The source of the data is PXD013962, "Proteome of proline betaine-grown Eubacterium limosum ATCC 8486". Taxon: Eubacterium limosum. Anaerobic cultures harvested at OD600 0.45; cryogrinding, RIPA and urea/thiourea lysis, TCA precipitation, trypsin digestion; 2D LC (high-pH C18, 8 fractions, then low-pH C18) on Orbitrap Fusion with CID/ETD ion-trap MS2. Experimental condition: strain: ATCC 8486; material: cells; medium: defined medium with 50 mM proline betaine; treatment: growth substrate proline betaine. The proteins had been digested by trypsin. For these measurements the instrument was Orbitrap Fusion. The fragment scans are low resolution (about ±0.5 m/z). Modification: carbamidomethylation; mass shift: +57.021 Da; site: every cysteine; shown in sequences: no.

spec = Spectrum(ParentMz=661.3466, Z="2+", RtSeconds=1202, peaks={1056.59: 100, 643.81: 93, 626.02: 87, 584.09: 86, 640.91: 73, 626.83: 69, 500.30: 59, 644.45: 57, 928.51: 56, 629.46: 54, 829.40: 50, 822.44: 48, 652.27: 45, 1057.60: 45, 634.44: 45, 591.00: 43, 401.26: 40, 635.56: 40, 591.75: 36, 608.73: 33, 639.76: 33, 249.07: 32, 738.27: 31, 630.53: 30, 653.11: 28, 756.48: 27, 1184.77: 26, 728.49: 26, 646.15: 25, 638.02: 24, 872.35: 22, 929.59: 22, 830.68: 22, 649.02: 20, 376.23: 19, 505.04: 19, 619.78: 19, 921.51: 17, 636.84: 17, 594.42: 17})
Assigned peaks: y3 at 401.26, y4 at 500.30, y5 at 629.46, y6 at 728.49, y7 at 829.40, y8 at 928.51, y9 at 1056.59, y10 at 1184.77, b5 at 594.42, b7 at 822.44, b8 at 921.51, b2-NH3 at 249.07, b3-H2O at 376.23, parent-H2O 2+ at 652.27, y8 isotope at 929.59, y9 isotope at 1057.60
Sequence: HQQVTVEVPER
How sure: 99%
Explained intensity: 40%
Backbone bonds with an ion: 8 of 10
From protein: Stage 0 sporulation protein A homolog (B2M23_14990, A0AAC9W3Y2)
Organism: Eubacterium limosum
Neutral mass: 1320.679 Da
Residues whose order the peaks leave open: P9-R11